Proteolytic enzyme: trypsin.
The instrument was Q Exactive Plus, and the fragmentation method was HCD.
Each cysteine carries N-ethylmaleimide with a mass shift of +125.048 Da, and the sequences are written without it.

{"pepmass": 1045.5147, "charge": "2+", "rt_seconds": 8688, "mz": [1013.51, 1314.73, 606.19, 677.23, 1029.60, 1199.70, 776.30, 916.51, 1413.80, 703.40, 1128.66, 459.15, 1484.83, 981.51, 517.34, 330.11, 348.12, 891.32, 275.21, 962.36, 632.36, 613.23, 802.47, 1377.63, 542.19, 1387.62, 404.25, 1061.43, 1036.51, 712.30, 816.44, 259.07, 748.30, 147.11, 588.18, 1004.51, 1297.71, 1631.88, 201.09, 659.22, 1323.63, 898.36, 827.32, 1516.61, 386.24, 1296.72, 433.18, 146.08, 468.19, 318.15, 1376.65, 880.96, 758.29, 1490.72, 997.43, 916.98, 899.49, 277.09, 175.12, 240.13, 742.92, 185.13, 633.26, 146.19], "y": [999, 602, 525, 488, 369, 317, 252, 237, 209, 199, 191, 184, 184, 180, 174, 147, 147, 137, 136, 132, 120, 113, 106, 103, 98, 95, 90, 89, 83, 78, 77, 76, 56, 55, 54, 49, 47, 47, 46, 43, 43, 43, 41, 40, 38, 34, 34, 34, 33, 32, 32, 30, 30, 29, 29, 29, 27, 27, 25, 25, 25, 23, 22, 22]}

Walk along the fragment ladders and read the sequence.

A precursor at m/z 1045.5147 with charge 2+ means a neutral mass of 2089.015 Da.

y ladder from the C-terminus, baseline water + proton = 19.018:
y1 147.11: +128.09 = K
y2 275.21: +128.10 = K
y3 404.25: +129.04 = E
y4 517.34: +113.09 = L/I
y5 632.36: +115.02 = D
y6 703.40: +71.04 = A
y7 802.47: +99.07 = V
y8 916.51: +114.04 = N
y9 1029.60: +113.09 = L/I
y10 1128.66: +99.06 = V
y11 1199.70: +71.04 = A
y12 1314.73: +115.03 = D
y13 1413.80: +99.07 = V
y14 1484.83: +71.03 = A
y15 1631.88: +147.05 = M(+15.99)
From the last y ion up to MH+: 458.14 = a gap of unknown composition

b series (read from the N-terminus; start 1.007, a proton):
b ion 259.07: +258.06 = a gap of unknown composition
b ion 330.11: +71.04 = A
b ion 459.15: +129.04 = E
b ion 606.19: +147.04 = M(+15.99)
b ion 677.23: +71.04 = A
b ion 776.30: +99.07 = V
b ion 891.32: +115.02 = D
b ion 962.36: +71.04 = A
b ion 1061.43: +99.07 = V
b ion 1387.62: +326.19 = a gap of unknown composition

What the steps support is (258.06 Da)AEM(+15.99)AVDAVLNVADLEKK; they leave the rest open. Read L as L or I.

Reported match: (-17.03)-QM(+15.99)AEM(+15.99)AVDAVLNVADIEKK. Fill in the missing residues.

(-17.03)-QM(+15.99) accounts for the 258.06 gap (calc. 258.067).
Calculated mass 2089.007 Da; observed 2089.015 Da.

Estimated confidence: almost certain, 99%
Peak annotations: 1013.51 is precursor-CH4SO++; 1314.73 is y12+; 606.19 is b5+; 677.23 is b6+; 1029.60 is y9+; 1199.70 is y11+; 776.30 is b7+; 916.51 is y8+; 1413.80 is y13+; 703.40 is y6+; 1128.66 is y10+; 459.15 is b4+; 1484.83 is y14+; 517.34 is y4+; 330.11 is b3+; 348.12 is internal M(+15.99)AE; 891.32 is b8+; 275.21 is y2+; 962.36 is b9+; 632.36 is y5+; 613.23 is b6-CH4SO+; 802.47 is y7+; 542.19 is b5-CH4SO+; 1387.62 is b13+; 404.25 is y3+; 1061.43 is b10+; 1036.51 is precursor-H2O++; 712.30 is b7-CH4SO+; 816.44 is y15++; 259.07 is b2+; 748.30 is a7+; 147.11 is y1+; 588.18 is b5-H2O+; 1297.71 is y12-NH3+; 1631.88 is y15+; 201.09 is internal AE; 659.22 is b6-H2O+; 1323.63 is b13-CH4SO+; 898.36 is b9-CH4SO+; 827.32 is b8-CH4SO+; 386.24 is y3-H2O+; 1296.72 is y12-H2O+; 433.18 is internal M(+15.99)AVD; 318.15 is internal M(+15.99)AV; 880.96 is y16++; 758.29 is b7-H2O+; 997.43 is b10-CH4SO+; 899.49 is y8-NH3+; 277.09 is internal EM(+15.99); 742.92 is y14++